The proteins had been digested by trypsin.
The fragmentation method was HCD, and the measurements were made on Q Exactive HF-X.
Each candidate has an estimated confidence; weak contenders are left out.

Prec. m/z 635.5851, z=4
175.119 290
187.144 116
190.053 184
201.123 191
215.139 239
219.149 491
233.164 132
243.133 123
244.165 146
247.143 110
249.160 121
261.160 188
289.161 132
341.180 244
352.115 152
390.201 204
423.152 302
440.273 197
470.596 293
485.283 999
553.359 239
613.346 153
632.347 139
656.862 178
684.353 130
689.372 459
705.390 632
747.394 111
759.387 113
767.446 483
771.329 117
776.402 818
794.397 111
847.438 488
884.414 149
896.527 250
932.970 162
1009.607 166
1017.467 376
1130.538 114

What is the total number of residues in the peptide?
It contains 21 residues.

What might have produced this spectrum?
FVELHFDELPSSELETILHKR
Assignment confidence: secure

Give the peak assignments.
mz,ion
175.119,y1
440.273,y3
553.359,y4
896.527,y7
1009.607,y8
613.346,y10^2+
656.862,y11^2+
705.390,y12^2+
470.596,y12^3+
684.353,y17^3+
247.143,b2
1017.467,b8
1130.538,b9
219.149,a2

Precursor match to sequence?
m/z (calc) = 635.5852; error = -0.2 ppm.